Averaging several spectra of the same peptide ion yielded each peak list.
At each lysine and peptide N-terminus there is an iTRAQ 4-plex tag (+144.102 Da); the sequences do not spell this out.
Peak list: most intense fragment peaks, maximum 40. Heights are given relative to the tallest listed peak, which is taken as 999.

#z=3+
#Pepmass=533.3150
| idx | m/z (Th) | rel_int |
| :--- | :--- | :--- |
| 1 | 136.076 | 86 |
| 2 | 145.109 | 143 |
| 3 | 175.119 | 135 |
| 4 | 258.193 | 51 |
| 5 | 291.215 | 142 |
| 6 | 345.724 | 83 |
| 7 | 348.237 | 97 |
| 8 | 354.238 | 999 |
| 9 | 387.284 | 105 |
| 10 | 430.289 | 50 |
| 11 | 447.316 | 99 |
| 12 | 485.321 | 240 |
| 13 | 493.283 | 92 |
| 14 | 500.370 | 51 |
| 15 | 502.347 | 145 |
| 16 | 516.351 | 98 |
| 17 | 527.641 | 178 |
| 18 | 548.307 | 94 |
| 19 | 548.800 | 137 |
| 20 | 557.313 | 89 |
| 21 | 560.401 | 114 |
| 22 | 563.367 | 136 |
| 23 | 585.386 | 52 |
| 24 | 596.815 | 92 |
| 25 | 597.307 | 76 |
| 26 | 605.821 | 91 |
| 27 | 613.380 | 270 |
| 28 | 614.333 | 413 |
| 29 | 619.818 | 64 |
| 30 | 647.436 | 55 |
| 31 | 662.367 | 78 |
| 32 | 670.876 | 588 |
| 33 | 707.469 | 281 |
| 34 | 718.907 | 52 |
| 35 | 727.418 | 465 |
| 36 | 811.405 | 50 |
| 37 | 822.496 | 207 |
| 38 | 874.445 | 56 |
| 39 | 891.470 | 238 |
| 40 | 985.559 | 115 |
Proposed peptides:
  LLNQYDFLKR	0.99
PTMs: only the fixed ones
Matched intensity: 75%
Cleavages seen: 9 of 9
Peak annotations:
imm. Y	136.076
intact tag	145.109
y1	175.119
b1	258.193
y4-NH3^2	345.724
y4^2	354.238
y2-NH3	430.289
y2	447.316
b3	485.321
y6^2	493.283
prec-NH3^3	527.641
y7-H2O^2	548.307
y7-NH3^2	548.800
y7^2	557.313
y3	560.401
a4	585.386
y8-NH3^2	605.821
b4	613.380
y8^2	614.333
y9-NH3^2	662.367
y9^2	670.876
y4	707.469
y5	822.496
b6-NH3	874.445
b6	891.470
y6	985.559

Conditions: Sample origin: Plasmodium falciparum. MS2 fragmentation method: HCD.